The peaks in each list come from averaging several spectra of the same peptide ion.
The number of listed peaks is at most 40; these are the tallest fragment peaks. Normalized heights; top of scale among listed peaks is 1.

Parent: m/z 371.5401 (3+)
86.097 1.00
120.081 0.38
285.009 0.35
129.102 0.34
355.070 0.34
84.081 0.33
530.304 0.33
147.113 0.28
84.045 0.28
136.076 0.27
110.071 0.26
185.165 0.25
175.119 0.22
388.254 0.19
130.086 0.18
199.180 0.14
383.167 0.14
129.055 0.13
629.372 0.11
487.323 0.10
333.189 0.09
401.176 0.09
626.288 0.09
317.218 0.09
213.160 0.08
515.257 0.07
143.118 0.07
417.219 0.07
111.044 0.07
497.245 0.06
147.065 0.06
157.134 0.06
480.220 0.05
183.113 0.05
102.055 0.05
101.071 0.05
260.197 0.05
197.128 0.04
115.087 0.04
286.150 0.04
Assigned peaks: 147.113 y1; 260.197 y2; 317.218 y3; 388.254 y4; 487.323 y5; 286.150 b2; 401.176 b3; 626.288 b5; 129.102 y1-18; 130.086 y1-17; 383.167 b3-18; 480.220 b4-18; 102.055 a1; 497.245 int RDPQ; 84.045 imm(E-18); 84.081 imm(K-17); 86.097 imm(L/I); 101.071 imm(Q)
Proposed sequence: ERDPQVAGLK
Certainty: almost certain, 99%
Could also be: none
Mods: none | Calculated monoisotopic mass: 1111.5986 Da | Matched intensity: 49% | Protein: Replicative DNA helicase DnaB (dnaB, P0ACB0) | Species: Escherichia coli | Order not shown by the fragments: E1-R2, P4-Q5

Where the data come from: The analysed material came from Escherichia coli. Dissociation method: HCD.